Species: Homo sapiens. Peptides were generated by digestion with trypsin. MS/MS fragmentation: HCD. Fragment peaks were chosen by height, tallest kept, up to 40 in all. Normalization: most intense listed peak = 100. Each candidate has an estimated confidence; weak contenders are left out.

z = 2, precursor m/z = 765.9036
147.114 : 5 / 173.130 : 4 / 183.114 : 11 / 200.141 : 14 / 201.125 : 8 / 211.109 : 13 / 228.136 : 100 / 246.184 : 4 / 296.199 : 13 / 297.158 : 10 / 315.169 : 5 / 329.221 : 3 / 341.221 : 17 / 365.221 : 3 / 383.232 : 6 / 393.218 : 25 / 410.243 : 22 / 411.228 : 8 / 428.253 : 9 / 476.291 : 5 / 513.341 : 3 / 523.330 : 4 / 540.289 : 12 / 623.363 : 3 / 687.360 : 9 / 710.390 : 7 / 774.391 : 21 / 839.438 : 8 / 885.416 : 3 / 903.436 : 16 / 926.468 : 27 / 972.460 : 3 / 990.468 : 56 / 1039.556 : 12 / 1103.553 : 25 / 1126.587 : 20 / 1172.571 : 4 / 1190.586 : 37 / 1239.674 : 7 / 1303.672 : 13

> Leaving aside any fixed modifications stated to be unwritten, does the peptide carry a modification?
Yes, report oxidation on M11.

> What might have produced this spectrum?
LNLSLSESFFM[+15.9949]VK (very high)

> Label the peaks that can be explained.
228.136	b2
990.468	y8
1190.586	y10
926.468	y8-CH4SO
1103.553	y9
393.218	y3
410.243	b4-H2O
774.391	y6
1126.587	y10-CH4SO
341.221	b3
903.436	y7
200.141	a2
211.109	b2-NH3
1303.672	y11
540.289	y4
1039.556	y9-CH4SO
183.114	internal-LS-H2O
297.158	internal-NLS-H2O
428.253	b4
687.360	y5
411.228	b4-NH3
201.125	internal-LS
839.438	y7-CH4SO
1239.674	y11-CH4SO
710.390	y6-CH4SO
476.291	y4-CH4SO
315.169	internal-NLS
147.114	y1
246.184	y2
173.130	internal-LS-CO
1172.571	y10-H2O
523.330	b5-H2O
329.221	y3-CH4SO
972.460	y8-H2O
623.363	y5-CH4SO
885.416	y7-H2O